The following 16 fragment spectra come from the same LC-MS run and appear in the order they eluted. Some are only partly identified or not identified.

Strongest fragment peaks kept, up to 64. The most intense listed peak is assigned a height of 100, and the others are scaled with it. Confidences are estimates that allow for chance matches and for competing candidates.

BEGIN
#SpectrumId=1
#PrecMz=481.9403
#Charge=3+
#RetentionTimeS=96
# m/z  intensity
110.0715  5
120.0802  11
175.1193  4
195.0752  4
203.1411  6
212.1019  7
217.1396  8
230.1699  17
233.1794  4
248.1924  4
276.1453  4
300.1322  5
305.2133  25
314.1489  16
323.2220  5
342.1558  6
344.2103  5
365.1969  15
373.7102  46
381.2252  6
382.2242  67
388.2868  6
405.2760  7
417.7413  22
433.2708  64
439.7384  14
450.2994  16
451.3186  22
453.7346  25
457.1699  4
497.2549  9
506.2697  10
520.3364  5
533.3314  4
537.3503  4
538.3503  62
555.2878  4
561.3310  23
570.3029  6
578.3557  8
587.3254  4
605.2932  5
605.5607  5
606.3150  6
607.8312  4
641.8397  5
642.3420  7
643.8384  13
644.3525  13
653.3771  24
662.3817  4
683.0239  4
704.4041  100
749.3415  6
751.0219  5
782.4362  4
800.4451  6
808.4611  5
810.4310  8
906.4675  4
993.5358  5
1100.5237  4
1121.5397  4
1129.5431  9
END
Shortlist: unknown

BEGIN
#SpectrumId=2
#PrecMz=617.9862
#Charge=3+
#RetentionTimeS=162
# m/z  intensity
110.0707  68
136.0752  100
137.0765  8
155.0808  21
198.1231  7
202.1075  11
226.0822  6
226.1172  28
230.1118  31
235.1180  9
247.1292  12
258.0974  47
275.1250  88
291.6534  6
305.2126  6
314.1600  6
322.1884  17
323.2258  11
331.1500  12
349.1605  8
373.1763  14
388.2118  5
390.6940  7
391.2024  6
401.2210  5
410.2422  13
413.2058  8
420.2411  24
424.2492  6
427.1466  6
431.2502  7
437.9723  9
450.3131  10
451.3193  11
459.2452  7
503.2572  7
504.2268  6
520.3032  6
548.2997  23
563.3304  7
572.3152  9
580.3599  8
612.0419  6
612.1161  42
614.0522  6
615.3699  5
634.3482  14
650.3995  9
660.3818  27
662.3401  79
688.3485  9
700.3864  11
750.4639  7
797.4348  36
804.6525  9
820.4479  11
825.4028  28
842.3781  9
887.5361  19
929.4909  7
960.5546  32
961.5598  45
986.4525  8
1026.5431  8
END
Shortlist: no peptide assigned

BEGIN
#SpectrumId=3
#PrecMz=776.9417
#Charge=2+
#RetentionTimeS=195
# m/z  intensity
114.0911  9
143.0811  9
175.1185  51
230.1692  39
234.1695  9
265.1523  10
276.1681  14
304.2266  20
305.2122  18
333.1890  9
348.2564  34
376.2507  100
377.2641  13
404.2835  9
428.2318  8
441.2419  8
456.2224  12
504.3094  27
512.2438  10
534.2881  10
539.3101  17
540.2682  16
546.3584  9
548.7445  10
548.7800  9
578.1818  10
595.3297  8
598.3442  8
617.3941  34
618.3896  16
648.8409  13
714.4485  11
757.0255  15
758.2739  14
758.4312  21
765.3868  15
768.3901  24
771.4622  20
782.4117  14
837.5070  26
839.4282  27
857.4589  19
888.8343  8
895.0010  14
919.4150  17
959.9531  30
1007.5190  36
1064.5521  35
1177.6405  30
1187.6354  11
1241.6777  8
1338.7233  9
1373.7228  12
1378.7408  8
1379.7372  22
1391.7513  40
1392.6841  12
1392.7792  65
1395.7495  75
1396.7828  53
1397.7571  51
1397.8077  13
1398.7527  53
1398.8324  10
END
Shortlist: unidentified

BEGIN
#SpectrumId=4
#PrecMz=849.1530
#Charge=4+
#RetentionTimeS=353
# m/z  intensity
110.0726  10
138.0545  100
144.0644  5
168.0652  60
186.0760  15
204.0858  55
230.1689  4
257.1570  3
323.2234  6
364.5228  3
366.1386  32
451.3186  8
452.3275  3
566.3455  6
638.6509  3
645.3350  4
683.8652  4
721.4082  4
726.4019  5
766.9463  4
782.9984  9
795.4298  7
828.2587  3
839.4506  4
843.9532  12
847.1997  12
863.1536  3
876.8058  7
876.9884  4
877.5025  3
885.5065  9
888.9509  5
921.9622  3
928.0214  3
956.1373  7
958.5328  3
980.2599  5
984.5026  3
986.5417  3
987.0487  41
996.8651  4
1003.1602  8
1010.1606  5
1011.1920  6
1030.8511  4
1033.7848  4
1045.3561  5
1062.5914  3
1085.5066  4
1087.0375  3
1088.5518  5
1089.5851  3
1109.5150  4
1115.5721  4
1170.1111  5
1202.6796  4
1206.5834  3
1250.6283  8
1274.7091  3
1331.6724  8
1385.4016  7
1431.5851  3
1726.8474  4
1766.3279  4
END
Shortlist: unidentified

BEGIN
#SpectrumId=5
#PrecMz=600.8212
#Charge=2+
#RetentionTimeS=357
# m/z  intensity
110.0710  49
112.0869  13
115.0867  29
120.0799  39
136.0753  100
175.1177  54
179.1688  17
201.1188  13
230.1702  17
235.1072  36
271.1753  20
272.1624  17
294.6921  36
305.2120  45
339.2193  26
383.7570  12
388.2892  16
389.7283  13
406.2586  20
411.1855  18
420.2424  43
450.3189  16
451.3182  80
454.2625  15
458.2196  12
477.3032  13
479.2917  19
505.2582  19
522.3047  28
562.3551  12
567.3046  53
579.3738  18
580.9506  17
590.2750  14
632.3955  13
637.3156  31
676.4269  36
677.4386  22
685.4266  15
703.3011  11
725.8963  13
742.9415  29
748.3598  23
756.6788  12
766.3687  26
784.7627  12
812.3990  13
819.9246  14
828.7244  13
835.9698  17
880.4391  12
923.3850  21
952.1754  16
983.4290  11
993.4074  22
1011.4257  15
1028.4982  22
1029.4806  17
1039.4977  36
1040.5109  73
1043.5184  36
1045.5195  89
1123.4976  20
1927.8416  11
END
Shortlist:
- (+304.21)-NMESFLR | uncertain
Identified fragments:
- 175.1177: y1
- 522.3047: y4
- 766.3687: b4
- 271.1753: y2-NH3
- 748.3598: b4-H2O
- 112.0869: Imm-R-NH3
- 120.0799: Imm-F
- 305.2120: intact tag

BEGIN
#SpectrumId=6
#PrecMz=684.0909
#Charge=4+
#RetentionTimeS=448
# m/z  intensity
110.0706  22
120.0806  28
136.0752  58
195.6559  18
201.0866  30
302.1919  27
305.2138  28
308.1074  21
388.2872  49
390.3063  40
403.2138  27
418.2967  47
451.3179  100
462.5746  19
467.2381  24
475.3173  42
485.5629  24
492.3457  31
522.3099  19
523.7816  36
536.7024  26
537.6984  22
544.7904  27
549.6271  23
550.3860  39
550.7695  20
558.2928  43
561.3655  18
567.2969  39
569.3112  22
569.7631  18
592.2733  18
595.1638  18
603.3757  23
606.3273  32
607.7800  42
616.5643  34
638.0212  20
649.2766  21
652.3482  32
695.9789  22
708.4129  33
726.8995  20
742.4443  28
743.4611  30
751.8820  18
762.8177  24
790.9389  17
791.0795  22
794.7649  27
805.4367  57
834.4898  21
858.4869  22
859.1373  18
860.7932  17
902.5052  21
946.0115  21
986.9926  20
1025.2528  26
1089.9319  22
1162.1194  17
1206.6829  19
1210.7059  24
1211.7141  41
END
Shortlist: none found

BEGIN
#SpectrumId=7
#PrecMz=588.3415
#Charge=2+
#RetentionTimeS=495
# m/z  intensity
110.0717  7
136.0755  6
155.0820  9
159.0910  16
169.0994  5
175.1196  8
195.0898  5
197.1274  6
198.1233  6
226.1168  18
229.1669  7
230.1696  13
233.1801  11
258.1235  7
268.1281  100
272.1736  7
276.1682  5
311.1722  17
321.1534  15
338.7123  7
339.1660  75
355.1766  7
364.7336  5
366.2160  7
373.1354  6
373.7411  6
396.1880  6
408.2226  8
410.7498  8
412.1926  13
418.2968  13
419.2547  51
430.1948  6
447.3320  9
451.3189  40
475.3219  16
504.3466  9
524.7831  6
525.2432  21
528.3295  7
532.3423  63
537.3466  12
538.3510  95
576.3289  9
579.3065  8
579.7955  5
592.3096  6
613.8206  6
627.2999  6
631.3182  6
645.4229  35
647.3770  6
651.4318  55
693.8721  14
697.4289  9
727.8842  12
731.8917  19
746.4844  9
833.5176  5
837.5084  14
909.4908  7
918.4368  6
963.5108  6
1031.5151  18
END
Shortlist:
- (+42.01)-AGPAWISK(+304.21) | uncertain
Identified fragments:
- 451.3189: y1
- 538.3510: y2
- 651.4318: y3
- 837.5084: y4
- 419.2547: y4++
- 268.1281: b3
- 339.1660: b4
- 525.2432: b5
- 410.7498: y4-NH3++
- 321.1534: b4-H2O
- 311.1722: a4
- 155.0820: GP internal
- 226.1168: GPA internal
- 258.1235: AW internal
- 355.1766: PAW internal
- 159.0910: Imm-W

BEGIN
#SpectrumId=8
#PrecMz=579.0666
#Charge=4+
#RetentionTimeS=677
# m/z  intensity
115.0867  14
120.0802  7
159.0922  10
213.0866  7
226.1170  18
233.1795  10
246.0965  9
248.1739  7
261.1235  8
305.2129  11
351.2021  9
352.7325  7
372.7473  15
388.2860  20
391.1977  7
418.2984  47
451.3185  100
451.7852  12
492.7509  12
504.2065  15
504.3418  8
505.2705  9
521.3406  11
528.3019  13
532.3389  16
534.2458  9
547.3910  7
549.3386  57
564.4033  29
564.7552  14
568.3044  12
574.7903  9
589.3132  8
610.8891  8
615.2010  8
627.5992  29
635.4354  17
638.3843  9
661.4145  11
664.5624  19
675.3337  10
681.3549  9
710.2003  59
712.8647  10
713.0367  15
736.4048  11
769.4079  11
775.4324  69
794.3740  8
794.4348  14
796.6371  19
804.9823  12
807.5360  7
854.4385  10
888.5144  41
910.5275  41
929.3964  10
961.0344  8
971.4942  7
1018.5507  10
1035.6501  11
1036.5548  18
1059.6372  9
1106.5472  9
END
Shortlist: not identified

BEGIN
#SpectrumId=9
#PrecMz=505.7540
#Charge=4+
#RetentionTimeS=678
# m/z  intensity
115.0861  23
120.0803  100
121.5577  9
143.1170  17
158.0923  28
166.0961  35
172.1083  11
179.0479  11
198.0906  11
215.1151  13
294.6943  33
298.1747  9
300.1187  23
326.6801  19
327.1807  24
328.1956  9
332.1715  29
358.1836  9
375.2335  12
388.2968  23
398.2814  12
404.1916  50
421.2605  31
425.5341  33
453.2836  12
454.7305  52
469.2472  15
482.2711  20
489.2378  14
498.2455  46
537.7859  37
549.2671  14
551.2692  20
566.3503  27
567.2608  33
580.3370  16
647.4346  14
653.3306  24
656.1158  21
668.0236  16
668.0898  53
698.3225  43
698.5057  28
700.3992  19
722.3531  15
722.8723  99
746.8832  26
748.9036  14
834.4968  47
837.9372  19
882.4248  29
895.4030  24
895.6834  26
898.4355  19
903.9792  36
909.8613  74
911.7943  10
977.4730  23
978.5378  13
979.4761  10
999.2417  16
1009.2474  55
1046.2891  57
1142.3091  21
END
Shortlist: unknown

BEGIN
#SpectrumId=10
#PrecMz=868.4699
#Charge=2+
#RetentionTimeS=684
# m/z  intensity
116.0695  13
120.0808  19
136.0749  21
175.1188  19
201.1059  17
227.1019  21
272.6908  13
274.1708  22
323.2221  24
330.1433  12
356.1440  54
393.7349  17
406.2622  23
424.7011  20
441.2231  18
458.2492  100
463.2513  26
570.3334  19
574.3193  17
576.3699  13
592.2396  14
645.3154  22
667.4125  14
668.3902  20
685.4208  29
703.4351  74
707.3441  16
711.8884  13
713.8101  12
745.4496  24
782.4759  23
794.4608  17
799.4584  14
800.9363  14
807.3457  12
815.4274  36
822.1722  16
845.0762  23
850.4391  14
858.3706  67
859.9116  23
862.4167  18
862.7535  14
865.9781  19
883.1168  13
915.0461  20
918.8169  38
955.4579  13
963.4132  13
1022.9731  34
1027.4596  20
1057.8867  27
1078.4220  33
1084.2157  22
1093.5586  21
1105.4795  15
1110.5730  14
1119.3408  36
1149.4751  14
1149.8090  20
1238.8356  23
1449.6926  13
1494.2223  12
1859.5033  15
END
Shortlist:
- (+304.21)-TYVLPADVDPWR | uncertain
Identified fragments:
- 175.1188: y1
- 458.2492: y3
- 955.4579: y8
- 406.2622: b1
- 668.3902: b3
- 441.2231: y3-NH3
- 136.0749: Imm-Y

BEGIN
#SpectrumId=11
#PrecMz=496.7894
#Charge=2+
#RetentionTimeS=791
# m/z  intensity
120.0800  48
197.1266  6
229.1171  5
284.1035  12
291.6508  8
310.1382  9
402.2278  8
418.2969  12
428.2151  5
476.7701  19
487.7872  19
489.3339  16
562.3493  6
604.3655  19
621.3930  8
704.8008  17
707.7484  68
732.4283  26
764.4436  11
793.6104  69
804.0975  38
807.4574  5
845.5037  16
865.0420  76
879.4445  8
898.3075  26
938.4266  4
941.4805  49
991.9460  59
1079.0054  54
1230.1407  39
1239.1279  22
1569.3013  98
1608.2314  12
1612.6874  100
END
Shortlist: no reliable match

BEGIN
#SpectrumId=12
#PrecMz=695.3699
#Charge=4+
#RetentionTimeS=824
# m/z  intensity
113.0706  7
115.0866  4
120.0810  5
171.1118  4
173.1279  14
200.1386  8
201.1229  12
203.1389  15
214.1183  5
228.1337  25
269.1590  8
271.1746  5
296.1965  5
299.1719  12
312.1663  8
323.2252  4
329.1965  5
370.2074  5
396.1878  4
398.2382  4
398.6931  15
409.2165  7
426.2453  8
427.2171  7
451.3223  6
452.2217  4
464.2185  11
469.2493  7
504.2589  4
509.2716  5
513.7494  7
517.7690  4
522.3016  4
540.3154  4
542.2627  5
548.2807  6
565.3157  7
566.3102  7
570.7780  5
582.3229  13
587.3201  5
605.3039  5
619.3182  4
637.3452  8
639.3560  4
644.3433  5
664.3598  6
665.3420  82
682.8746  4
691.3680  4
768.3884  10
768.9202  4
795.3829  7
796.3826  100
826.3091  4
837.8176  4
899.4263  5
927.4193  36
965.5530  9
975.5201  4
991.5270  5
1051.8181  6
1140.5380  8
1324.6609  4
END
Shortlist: none found

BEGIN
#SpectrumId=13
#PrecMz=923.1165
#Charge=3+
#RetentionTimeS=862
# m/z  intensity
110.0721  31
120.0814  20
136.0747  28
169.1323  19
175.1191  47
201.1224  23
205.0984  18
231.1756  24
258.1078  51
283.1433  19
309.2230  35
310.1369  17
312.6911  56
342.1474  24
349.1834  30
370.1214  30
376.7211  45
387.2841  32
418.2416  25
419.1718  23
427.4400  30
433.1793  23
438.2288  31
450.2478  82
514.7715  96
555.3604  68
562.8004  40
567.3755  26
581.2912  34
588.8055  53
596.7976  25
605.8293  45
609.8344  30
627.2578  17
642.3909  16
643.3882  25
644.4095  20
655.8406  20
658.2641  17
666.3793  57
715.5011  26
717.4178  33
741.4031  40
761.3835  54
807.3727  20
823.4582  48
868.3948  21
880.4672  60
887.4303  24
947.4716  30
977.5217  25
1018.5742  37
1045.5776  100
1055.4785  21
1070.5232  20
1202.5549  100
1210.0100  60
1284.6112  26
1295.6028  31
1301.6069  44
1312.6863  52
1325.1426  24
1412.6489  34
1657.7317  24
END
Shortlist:
- (+304.21)-HLSQEEFYQVFGMTISEFDR | probable
Monoisotopic mass: 2766.3284 Da
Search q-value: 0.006
Taxon: Homo sapiens
Identified fragments:
- 175.1191: y1
- 1055.4785: y9
- 1202.5549: y10
- 1301.6069: y11
- 555.3604: b2
- 642.3909: b3
- 450.2478: b5++
- 514.7715: b6++
- 1284.6112: y11-NH3
- 1412.6489: y12-NH3
- 312.6911: b3-H2O++
- 376.7211: b4-H2O++
- 110.0721: Imm-H
- 120.0814: Imm-F
- 136.0747: Imm-Y

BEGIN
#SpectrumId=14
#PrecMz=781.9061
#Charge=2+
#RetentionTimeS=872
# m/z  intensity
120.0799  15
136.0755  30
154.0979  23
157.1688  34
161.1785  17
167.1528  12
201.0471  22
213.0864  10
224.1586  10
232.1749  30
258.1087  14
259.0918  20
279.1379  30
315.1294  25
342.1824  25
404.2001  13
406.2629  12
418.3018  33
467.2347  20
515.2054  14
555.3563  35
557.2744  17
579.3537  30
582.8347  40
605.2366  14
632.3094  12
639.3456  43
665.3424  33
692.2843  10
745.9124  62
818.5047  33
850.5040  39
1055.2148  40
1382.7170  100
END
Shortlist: no peptide assigned

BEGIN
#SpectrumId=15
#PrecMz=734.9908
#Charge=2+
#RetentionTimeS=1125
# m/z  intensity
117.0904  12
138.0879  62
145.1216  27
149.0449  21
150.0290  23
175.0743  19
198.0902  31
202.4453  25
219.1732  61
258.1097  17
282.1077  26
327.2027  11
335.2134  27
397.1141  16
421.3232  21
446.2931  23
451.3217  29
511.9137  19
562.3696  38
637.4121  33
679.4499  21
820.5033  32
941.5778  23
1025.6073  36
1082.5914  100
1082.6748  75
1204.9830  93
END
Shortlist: unassigned

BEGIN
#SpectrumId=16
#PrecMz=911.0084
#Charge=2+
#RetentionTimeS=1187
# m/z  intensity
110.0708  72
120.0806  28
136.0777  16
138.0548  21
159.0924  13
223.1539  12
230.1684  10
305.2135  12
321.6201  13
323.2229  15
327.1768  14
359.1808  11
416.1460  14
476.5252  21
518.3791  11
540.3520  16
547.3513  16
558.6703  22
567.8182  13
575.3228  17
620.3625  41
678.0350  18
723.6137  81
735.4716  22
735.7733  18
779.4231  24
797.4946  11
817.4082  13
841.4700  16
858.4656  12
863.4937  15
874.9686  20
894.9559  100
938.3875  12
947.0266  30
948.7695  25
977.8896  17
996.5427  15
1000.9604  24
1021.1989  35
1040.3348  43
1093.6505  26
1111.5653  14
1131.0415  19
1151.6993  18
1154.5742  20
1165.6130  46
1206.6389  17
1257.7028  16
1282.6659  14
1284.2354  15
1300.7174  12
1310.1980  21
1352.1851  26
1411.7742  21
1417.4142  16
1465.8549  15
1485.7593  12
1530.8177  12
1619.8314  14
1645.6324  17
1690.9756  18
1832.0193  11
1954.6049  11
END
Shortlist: unassigned

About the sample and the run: The origin of the sample is Homo sapiens. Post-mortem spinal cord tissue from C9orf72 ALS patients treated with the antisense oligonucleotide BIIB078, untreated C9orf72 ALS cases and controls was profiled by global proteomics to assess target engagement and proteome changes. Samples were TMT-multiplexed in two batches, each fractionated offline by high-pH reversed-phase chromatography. Proteins were proteolysed with trypsin. Run on Orbitrap Astral, fragmented with HCD.